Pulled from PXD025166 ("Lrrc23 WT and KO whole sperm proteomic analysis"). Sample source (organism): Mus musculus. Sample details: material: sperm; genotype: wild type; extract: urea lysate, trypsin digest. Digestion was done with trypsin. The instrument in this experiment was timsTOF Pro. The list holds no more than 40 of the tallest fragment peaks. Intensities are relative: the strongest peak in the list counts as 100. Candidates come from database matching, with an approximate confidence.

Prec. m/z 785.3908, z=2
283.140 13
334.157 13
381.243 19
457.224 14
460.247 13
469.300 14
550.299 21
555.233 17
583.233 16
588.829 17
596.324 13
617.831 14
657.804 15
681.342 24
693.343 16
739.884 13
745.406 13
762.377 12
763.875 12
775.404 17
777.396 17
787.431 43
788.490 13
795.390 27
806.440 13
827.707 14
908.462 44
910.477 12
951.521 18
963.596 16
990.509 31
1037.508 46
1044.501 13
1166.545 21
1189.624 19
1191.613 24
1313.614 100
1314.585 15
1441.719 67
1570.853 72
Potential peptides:
#1 (cam)-AKFEELNMDLFR (prob. 70%)
#2 AK(cam)FEELNMDLFR (prob. 10%)
Positional isomers that this scan does not fully resolve.
From protein: Endoplasmic reticulum chaperone BiP (Hspa5, P20029) | Location: 326-337 | Neutral mass: 1568.767 Da
What each peak is under the best match:
283.140 13 unassigned
334.157 13 unassigned
381.243 19 unassigned
457.224 14 unassigned
460.247 13 unassigned
469.300 14 unassigned
550.299 21 y(4)
555.233 17 unassigned
583.233 16 unassigned
588.829 17 unassigned
596.324 13 unassigned
617.831 14 unassigned
657.804 15 unassigned
681.342 24 y(5)
693.343 16 unassigned
739.884 13 unassigned
745.406 13 unassigned
762.377 12 unassigned
763.875 12 unassigned
775.404 17 b(6)
777.396 17 unassigned
787.431 43 unassigned
788.490 13 unassigned
795.390 27 y(6)
806.440 13 unassigned
827.707 14 unassigned
908.462 44 y(7)
910.477 12 unassigned
951.521 18 unassigned
963.596 16 unassigned
990.509 31 unassigned
1037.508 46 y(8)
1044.501 13 unassigned
1166.545 21 y(9)
1189.624 19 unassigned
1191.613 24 unassigned
1313.614 100 y(10)
1314.585 15 unassigned
1441.719 67 y(11)
1570.853 72 unassigned